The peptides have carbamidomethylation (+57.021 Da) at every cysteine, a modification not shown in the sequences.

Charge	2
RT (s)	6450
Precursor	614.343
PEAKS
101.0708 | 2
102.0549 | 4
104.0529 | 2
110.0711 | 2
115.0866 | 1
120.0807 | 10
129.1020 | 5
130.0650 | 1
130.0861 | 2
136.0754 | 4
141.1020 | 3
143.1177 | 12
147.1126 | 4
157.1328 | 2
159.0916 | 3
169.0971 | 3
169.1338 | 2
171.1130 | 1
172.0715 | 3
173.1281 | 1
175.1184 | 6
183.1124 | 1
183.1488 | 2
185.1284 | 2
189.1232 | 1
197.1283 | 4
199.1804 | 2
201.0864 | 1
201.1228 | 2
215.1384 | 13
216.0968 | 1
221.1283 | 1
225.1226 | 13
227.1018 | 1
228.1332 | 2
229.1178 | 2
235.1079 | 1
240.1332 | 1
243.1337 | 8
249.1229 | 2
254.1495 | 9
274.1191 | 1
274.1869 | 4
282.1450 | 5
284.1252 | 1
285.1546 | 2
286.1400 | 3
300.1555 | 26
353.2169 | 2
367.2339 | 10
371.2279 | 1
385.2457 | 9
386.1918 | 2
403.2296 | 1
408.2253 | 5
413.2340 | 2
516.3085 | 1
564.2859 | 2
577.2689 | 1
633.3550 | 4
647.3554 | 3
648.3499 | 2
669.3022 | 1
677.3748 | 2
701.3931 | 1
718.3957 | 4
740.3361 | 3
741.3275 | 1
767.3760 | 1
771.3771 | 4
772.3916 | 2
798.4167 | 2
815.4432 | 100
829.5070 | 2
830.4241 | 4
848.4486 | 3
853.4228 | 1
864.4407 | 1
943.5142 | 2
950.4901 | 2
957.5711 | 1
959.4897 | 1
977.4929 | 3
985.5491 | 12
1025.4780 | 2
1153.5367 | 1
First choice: ELGIPAMIEVR
Assignment confidence: confident, 99%
Mods: none
Elemental formula: C54H94N14O16S
Theoretical neutral mass: 1226.6693 Da
Bonds covered: 9 of 10
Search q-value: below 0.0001
Measured neutral mass: 1226.671 Da
Residues whose order the peaks leave open: E1-L2
Assignments: {"175.1184": "y1", "274.1869": "y2", "403.2296": "y3", "516.3085": "y4", "647.3554": "y5", "718.3957": "y6", "815.4432": "y7", "408.2253": "y7(2+)", "985.5491": "y9", "243.1337": "b2", "300.1555": "b3", "798.4167": "y7-NH3", "225.1226": "b2-H2O", "282.1450": "b3-H2O", "102.0549": "a1", "215.1384": "a2", "141.1020": "PA-CO internal", "143.1177": "LG-CO internal", "169.0971": "PA internal", "171.1130": "LG internal", "201.1228": "EV-CO internal", "229.1178": "EV internal", "104.0529": "immonium M"}

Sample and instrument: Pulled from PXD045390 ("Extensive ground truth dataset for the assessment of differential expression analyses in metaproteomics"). The peptides result from digestion with trypsin. Measured on Orbitrap Exploris 480 (HCD).